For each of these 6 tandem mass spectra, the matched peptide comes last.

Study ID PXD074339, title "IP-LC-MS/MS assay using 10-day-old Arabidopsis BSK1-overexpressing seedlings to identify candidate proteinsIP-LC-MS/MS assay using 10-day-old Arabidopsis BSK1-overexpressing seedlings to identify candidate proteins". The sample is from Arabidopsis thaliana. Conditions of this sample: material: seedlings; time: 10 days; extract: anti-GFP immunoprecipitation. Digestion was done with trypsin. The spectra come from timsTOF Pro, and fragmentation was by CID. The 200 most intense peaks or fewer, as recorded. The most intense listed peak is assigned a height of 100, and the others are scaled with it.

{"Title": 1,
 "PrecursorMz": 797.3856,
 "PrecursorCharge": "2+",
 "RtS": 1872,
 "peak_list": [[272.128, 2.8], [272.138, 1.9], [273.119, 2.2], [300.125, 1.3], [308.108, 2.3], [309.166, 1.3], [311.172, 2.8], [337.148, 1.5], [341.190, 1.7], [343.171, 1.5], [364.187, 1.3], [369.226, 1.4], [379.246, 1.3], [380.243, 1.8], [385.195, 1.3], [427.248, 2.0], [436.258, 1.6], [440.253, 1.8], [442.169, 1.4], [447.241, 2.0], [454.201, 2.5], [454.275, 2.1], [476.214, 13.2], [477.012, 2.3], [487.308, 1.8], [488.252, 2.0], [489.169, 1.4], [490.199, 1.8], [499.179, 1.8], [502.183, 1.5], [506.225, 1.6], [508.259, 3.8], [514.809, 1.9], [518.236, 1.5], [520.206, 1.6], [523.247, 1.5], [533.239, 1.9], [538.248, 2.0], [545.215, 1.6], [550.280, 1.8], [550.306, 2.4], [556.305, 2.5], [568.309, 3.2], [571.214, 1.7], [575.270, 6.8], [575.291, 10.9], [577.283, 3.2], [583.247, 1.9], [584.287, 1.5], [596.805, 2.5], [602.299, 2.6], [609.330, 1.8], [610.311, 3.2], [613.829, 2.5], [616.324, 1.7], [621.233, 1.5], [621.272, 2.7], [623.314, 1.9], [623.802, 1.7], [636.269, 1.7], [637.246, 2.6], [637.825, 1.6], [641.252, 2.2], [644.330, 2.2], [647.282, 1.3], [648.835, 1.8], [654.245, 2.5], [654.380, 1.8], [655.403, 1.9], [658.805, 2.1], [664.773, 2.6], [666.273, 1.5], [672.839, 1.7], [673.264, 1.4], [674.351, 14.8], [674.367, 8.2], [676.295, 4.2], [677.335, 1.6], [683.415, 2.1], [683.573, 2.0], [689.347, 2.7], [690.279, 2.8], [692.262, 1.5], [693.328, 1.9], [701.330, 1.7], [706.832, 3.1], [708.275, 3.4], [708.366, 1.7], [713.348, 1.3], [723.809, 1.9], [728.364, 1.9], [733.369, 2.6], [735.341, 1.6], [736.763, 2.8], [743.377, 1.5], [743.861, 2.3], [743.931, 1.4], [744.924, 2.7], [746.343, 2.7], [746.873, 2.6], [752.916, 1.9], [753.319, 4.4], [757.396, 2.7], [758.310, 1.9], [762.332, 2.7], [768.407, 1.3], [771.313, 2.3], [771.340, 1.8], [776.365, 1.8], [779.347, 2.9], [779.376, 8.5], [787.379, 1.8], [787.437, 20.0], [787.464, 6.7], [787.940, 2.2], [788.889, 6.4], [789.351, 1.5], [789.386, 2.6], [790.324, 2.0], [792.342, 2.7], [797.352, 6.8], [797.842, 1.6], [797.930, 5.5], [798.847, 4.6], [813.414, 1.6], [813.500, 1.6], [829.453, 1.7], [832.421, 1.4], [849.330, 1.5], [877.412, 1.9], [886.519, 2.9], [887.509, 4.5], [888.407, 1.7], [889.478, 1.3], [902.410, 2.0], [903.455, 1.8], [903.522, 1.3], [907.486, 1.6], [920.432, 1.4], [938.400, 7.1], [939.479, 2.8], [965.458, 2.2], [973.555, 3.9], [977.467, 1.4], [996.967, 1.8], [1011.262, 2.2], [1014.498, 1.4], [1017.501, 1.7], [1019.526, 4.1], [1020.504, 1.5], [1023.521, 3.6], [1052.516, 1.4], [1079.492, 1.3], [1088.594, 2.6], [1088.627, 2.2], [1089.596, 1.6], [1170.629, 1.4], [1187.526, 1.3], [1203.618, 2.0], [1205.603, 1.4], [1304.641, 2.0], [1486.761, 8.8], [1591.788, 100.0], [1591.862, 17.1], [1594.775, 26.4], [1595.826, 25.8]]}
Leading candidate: STTTDDSVLVVGDER
Match probability: 90%
Explained intensity: 12% | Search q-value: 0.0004
Fragment annotation: 476.214 (y4); 575.291 (y5); 674.351 (y6); 787.437 (y7); 602.299 (y11²⁺); 1304.641 (y12); 621.233 (b6); 708.275 (b7); 920.432 (b9); 272.128 (b3-H2O); 902.410 (b9-H2O)

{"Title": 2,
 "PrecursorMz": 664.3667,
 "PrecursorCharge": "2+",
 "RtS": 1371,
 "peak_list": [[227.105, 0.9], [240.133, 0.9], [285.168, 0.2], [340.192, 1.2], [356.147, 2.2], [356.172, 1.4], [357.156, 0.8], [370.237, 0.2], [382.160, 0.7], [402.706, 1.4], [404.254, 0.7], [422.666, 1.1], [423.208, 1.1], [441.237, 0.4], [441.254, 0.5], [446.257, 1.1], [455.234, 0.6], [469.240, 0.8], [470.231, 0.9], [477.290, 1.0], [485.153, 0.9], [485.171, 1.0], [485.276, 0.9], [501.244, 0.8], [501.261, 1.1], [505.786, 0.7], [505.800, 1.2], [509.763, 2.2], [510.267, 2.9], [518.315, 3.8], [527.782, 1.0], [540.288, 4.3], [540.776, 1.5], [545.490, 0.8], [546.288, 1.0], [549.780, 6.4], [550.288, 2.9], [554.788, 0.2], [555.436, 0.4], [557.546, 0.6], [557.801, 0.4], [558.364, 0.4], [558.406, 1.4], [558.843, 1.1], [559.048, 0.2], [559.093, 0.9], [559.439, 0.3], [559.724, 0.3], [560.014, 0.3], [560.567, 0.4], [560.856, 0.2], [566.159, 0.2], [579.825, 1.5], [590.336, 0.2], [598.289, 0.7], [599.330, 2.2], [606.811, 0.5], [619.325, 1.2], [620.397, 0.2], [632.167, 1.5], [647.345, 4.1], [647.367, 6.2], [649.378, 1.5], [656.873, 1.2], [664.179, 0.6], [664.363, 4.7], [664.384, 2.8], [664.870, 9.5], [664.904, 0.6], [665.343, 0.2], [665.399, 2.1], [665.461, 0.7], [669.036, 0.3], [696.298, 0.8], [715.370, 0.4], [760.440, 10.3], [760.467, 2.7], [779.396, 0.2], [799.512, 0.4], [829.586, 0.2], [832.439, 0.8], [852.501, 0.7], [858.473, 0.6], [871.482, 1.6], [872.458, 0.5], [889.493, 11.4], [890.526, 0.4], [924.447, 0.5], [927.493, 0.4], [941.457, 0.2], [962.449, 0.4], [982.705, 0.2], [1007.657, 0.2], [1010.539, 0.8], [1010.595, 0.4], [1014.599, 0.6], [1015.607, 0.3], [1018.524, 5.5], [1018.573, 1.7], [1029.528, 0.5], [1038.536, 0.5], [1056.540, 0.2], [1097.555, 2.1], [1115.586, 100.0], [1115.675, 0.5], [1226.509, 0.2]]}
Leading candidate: LVPEEIENKTR
Match probability: 99%
Explained intensity: 62% | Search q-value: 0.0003
Fragment annotation: 518.315 (y4); 647.345 (y5); 760.440 (y6); 889.493 (y7); 1018.524 (y8); 509.763 (y8²⁺); 1115.586 (y9); 871.482 (y7-H2O); 872.458 (y7-NH3); 501.261 (y8-NH3²⁺); 1097.555 (y9-H2O); 549.780 (y9-NH3²⁺); 227.105 (int PE); 356.147 (int PEE); 485.276 (int IENK)

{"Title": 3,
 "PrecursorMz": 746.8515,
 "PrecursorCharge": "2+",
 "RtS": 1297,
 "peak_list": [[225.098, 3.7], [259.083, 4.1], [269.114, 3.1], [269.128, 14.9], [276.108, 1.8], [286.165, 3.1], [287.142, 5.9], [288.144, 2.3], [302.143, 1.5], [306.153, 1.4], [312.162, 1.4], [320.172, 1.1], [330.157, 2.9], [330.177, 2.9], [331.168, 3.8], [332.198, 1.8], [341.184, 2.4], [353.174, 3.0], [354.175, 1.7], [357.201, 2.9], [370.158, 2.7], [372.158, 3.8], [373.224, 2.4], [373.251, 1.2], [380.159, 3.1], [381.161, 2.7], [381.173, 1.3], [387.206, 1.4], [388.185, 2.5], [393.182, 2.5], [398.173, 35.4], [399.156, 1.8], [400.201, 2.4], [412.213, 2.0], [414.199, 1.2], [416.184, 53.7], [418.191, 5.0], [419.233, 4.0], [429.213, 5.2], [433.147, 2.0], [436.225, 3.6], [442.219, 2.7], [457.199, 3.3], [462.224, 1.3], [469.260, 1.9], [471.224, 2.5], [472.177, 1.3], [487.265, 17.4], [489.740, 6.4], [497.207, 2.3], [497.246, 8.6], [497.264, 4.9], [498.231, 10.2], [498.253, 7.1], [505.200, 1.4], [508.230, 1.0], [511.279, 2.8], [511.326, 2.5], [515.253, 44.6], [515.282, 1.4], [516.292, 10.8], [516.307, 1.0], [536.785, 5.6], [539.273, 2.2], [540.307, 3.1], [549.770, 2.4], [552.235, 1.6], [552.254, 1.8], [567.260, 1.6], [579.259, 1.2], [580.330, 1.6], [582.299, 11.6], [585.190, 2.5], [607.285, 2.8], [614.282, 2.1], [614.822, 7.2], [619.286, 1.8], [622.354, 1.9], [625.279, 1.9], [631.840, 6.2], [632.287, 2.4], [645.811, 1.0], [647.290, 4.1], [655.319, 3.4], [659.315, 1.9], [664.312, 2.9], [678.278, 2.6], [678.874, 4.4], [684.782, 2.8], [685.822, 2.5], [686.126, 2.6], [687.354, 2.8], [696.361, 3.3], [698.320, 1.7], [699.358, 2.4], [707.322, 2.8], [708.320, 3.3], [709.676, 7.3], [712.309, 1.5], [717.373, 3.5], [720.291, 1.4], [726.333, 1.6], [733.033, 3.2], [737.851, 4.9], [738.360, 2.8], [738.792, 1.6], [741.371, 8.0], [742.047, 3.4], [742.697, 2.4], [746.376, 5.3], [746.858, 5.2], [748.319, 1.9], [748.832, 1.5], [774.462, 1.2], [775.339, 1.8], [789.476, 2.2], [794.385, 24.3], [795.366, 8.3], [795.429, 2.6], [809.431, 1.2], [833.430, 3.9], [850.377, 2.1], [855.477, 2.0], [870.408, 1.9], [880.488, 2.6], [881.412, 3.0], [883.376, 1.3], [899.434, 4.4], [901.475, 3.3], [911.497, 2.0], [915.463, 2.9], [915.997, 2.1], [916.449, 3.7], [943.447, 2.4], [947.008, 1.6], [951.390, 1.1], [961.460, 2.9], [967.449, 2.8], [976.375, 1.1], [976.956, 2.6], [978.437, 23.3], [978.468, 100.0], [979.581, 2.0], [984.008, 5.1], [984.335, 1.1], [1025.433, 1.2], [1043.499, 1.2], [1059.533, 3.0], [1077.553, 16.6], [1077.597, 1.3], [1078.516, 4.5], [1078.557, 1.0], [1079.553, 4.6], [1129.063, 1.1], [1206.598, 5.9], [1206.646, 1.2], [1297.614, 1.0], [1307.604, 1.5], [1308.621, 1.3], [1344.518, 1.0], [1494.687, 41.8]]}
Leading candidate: NATEVPSPDYSQGK
Match probability: 90%
Explained intensity: 42% | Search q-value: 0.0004
Fragment annotation: 332.198 (y3); 419.233 (y4); 582.299 (y5); 794.385 (y7); 881.412 (y8); 978.468 (y9); 489.740 (y9²⁺); 539.273 (y10²⁺); 287.142 (b3); 416.184 (b4); 515.253 (b5); 1059.533 (y10-H2O); 645.811 (y12-NH3²⁺); 269.128 (b3-H2O); 398.173 (b4-H2O); 399.156 (b4-NH3); 497.246 (b5-H2O); 498.231 (b5-NH3); 737.851 (p-H2O²⁺); 746.858 (p²⁺); 288.144 (b3 13C)

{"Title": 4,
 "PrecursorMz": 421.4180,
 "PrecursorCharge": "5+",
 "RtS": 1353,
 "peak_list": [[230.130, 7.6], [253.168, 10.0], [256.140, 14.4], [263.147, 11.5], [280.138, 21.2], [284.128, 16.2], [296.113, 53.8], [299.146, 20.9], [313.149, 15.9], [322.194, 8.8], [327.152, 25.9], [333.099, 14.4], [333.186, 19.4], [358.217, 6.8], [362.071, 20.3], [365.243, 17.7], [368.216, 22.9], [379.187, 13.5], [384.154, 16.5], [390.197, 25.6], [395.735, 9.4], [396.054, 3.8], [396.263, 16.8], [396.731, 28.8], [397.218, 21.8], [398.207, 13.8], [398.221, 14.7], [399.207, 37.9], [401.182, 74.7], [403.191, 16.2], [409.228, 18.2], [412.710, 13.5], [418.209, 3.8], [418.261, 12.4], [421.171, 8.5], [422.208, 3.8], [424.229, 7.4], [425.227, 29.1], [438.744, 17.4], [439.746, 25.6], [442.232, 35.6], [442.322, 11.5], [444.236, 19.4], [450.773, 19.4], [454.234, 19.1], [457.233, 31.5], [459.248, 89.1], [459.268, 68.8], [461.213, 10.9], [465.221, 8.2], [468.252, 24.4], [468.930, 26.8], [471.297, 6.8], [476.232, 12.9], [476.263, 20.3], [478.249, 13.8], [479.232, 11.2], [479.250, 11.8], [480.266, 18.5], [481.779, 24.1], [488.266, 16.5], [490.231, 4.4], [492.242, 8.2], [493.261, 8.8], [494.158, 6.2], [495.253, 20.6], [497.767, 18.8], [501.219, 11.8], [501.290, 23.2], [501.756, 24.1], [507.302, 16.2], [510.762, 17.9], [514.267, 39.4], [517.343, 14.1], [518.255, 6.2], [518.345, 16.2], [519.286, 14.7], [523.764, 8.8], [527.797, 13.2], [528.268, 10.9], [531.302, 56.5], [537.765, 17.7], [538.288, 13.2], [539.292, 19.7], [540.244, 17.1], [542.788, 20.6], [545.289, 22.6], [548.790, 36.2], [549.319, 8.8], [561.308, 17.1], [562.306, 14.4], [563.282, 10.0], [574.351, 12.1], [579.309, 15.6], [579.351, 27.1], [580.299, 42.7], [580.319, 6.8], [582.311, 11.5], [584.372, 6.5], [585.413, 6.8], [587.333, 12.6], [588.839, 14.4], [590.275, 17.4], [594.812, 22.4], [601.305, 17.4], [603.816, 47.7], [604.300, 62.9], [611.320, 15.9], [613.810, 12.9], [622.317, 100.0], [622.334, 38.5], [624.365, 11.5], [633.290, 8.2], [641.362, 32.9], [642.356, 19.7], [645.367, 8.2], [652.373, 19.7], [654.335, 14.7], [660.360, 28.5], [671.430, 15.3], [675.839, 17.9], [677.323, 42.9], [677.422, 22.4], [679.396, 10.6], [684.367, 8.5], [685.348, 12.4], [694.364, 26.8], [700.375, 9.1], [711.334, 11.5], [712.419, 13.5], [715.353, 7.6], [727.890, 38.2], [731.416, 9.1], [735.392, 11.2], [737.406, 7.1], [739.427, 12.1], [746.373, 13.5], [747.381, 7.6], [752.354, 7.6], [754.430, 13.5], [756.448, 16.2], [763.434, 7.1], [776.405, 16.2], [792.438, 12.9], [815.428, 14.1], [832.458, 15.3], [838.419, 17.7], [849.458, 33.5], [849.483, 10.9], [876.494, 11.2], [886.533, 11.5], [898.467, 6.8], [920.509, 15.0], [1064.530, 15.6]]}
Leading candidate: YLREDKPHGSAGGLYHFR
Match probability: 90%
Explained intensity: 17% | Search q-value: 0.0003
Fragment annotation: 322.194 (y2); 459.248 (y3); 230.130 (y3²⁺); 622.317 (y4); 735.392 (y5); 792.438 (y6); 849.458 (y7); 425.227 (y7²⁺); 1064.530 (y10); 601.305 (y11²⁺); 476.263 (y13³⁺); 677.323 (b5); 548.790 (b9²⁺); 442.232 (y3-NH3); 495.253 (y9-H2O²⁺); 523.764 (y10-H2O²⁺); 675.839 (b13-H2O²⁺)

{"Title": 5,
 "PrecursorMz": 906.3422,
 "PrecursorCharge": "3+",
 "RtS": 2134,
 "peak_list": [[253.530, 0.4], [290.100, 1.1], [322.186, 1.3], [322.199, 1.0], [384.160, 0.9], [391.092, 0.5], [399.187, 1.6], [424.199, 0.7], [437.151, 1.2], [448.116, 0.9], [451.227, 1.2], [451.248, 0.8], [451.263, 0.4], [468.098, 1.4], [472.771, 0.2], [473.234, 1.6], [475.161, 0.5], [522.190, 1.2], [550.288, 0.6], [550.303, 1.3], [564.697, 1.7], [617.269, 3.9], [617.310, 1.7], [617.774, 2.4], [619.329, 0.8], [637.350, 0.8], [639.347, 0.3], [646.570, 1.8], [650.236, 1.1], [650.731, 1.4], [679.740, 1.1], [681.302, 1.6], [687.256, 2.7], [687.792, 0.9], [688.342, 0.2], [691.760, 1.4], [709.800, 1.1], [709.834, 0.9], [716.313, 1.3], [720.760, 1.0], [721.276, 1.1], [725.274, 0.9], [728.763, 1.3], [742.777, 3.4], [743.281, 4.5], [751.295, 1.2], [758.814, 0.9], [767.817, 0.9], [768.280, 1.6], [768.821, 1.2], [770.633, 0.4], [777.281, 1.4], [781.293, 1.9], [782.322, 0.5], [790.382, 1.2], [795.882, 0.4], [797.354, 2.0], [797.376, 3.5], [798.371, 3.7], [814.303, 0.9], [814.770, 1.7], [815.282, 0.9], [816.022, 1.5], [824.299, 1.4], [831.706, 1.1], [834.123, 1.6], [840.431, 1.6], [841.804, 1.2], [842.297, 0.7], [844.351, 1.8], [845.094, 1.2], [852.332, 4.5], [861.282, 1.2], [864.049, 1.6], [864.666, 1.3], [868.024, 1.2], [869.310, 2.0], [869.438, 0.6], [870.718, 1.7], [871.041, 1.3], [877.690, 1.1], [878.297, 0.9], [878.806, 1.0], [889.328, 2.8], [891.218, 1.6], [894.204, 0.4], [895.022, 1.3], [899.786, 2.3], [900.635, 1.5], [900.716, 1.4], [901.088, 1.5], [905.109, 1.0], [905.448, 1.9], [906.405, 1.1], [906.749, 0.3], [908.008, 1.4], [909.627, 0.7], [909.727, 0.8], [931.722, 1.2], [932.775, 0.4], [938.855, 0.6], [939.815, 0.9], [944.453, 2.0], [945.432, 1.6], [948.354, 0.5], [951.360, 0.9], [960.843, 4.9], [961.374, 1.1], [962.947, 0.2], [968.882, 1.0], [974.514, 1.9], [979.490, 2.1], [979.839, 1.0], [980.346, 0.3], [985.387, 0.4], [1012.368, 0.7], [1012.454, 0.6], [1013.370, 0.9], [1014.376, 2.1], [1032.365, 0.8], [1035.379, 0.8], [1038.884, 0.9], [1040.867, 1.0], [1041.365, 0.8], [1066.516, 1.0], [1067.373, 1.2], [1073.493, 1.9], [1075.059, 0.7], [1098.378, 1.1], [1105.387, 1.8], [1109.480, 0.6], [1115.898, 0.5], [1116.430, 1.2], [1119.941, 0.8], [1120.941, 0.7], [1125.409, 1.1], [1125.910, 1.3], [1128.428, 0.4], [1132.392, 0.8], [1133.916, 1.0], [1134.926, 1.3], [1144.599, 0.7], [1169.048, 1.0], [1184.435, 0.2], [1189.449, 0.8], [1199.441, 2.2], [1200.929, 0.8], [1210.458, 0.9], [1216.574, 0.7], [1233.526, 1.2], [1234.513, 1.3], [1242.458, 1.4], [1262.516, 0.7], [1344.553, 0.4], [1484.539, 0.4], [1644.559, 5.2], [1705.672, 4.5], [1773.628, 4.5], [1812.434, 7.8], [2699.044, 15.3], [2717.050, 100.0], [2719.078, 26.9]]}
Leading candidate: FSRDC[Carbamidomethyl]DAC[Carbamidomethyl]DGDGQC[Carbamidomethyl]EFC[Carbamidomethyl]SVEFR
Match probability: 90%
Explained intensity: 48% | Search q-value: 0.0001
Fragment annotation: 322.186 (y2); 451.227 (y3); 550.303 (y4); 797.354 (y6); 399.187 (y6²⁺); 944.453 (y7); 1073.493 (y8); 1233.526 (y9); 617.269 (y9²⁺); 681.302 (y10²⁺); 709.800 (y11²⁺); 1705.672 (y14); 968.882 (y16²⁺); 781.293 (b6); 852.332 (b7); 1012.368 (b8); 1184.435 (b10); 650.236 (b11²⁺); 1484.539 (b13); 742.777 (b13²⁺); 1644.559 (b14); 1773.628 (b15); 960.843 (b16²⁺); 1040.867 (b17²⁺); 1133.916 (b19²⁺); 619.329 (y5-H2O); 1344.553 (y10-NH3); 758.814 (y12-NH3²⁺); 844.351 (y14-H2O²⁺); 878.297 (b15-H2O²⁺); 1125.409 (b19-NH3²⁺); 2717.050 (p); 617.774 (y9²⁺ 13C); 743.281 (b13²⁺ 13C); 878.806 (b15-H2O²⁺ 13C); 1013.370 (b8 13C); 1041.365 (b17²⁺ 13C); 1125.910 (b19-NH3²⁺ 13C)

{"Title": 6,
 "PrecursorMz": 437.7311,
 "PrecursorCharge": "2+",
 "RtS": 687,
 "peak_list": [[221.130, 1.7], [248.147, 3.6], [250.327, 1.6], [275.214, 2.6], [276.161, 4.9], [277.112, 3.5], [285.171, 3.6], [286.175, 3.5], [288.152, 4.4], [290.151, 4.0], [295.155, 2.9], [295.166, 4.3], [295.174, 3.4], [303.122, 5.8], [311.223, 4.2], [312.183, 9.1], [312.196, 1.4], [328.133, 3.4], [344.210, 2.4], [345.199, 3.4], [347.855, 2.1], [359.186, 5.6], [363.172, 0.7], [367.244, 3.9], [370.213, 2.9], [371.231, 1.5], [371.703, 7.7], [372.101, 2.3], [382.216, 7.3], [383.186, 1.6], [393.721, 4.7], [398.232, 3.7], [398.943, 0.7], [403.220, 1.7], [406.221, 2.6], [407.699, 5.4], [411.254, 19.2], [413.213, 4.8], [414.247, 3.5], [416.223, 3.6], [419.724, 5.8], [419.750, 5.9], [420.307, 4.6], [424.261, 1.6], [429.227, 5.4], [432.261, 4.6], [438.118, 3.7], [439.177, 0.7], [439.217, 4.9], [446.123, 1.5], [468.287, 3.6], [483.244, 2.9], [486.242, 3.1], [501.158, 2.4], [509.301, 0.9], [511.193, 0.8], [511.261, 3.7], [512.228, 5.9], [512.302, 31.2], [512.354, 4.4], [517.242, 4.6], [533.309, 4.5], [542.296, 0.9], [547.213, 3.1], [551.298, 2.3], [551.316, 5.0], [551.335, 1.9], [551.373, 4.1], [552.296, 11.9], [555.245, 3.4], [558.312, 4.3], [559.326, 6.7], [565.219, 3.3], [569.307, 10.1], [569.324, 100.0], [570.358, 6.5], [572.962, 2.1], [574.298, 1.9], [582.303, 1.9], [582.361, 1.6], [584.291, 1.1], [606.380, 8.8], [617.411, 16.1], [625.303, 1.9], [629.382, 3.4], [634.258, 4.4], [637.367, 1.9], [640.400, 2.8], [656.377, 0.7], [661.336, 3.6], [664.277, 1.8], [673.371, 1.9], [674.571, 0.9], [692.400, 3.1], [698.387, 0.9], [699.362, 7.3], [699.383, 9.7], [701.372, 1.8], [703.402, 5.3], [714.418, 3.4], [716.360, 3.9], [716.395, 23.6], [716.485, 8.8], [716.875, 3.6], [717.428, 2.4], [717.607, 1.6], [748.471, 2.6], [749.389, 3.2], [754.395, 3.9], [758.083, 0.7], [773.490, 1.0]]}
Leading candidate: GTFGTVHR
Match probability: 99%
Explained intensity: 39% | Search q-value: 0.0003
Fragment annotation: 312.183 (y2); 411.254 (y3); 512.302 (y4); 569.324 (y5); 716.395 (y6); 363.172 (b4); 295.155 (y2-NH3); 551.316 (y5-H2O); 552.296 (y5-NH3); 276.161 (y5-H2O²⁺); 698.387 (y6-H2O); 699.362 (y6-NH3); 429.227 (p-NH3²⁺)